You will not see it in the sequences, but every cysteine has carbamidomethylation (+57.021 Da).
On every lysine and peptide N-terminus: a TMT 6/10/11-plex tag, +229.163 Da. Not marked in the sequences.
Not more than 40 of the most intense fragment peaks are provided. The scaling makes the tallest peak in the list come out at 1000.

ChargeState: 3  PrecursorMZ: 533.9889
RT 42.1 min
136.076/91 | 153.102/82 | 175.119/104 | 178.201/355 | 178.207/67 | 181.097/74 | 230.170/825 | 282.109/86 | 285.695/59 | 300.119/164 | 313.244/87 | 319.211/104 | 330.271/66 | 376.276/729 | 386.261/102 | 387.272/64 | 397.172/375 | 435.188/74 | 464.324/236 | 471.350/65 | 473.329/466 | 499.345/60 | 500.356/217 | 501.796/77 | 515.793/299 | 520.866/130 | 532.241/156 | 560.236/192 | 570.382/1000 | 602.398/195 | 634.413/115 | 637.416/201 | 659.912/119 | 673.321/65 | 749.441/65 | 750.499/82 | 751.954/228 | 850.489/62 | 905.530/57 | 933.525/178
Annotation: none made
Matches: no peptide assigned

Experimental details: The specimen is from Mus musculus. Sample conditions: run type: fraction series; material: liver; genotype: Hlcs floxed; time: 24 h fasted; tmt mix: eGFP-injected control and iCre-injected Hlcs liver knockout; fraction: 4. Proteins were subjected to digestion with trypsin. Spectra were recorded on Orbitrap Fusion Lumos using HCD fragmentation.